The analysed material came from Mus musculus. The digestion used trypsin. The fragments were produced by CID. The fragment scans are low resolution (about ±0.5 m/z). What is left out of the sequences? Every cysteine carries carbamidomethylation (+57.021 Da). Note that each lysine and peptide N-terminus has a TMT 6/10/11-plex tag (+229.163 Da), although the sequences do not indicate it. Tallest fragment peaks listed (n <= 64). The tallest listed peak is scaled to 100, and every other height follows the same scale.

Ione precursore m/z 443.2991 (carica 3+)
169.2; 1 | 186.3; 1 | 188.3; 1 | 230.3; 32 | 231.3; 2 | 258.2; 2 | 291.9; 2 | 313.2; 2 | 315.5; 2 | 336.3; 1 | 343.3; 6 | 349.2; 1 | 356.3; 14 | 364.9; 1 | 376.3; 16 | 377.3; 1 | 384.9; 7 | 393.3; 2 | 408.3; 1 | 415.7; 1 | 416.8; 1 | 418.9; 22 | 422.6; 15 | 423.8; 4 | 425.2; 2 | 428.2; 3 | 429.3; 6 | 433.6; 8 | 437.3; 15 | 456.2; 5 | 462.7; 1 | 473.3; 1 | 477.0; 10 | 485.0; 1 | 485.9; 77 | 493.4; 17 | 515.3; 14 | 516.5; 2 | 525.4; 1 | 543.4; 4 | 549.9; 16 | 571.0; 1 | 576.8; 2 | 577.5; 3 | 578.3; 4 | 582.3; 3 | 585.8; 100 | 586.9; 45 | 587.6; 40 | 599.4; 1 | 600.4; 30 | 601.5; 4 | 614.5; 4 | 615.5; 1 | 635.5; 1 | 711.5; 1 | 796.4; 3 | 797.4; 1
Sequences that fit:
1. LISGPVRK [secure, 99%]
Mods: only the fixed ones
Molecular formula: C55[13C]8H112N14[15N]2O14
Mass error: +0.1 ppm
Explained intensity: 20%
Bonds covered: 6 of 7
Protein: Intersectin-1 (Itsn1, Q9Z0R4)
Organism: Mus musculus
Fragment ions: y(1) = 376.3 | y(5)++ = 393.3 | y(7)++ = 493.4 | b(1) = 343.3 | b(2) = 456.2 | b(3) = 543.4 | b(4) = 600.4 | b(6) = 796.4 | b(7)++ = 477.0 | b(4)-H2O = 582.3 | a(3) or y(2)-NH3 = 515.3 | y(1) M+1 = 377.3 | b(4) M+1 = 601.5 | b(6) M+1 = 797.4